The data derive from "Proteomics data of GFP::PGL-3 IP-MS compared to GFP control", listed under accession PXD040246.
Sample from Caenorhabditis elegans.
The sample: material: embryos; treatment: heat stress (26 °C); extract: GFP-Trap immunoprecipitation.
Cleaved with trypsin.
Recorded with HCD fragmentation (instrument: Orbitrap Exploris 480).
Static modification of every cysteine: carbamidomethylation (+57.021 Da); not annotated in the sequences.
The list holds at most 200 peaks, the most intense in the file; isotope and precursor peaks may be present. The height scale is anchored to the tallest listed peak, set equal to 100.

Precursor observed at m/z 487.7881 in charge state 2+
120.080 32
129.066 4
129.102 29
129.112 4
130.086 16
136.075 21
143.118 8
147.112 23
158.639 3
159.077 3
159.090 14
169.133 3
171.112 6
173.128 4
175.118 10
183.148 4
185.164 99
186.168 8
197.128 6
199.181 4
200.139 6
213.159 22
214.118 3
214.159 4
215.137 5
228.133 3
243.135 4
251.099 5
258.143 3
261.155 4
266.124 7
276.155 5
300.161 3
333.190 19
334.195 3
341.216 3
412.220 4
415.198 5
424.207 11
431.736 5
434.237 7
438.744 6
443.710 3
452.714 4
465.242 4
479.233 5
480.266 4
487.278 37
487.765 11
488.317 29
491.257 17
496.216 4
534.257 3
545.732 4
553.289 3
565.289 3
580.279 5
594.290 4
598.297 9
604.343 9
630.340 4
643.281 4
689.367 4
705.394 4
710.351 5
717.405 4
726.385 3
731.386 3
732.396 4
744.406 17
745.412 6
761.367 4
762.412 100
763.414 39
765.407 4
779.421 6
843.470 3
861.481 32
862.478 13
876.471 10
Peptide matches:
1. IVGTIGTWK, 99%
Calculated monoisotopic mass: 973.5597 Da; Mass error: +2.0 ppm; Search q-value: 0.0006; Protein: NF-kappa-B-activating protein C-terminal domain-containing protein (let-504, Q966L6); Location: 362-370; Species: Caenorhabditis elegans
Interpreted peaks:
- 147.112: y1
- 333.190: y2
- 434.237: y3
- 491.257: y4
- 604.343: y5
- 705.394: y6
- 762.412: y7
- 861.481: y8
- 213.159: b2
- 129.102: y1-H2O
- 130.086: y1-NH3
- 744.406: y7-H2O
- 843.470: y8-H2O
- 185.164: a2
- 143.118: int IG-CO
- 159.077: int GT
- 171.112: int IG
- 197.128: int TI-H2O
- 215.137: int TI
- 258.143: int VGT
- 159.090: immonium W
- 186.168: a2+i
- 334.195: y2+i
- 745.412: y7-H2O+i
- 763.414: y7+i
- 862.478: y8+i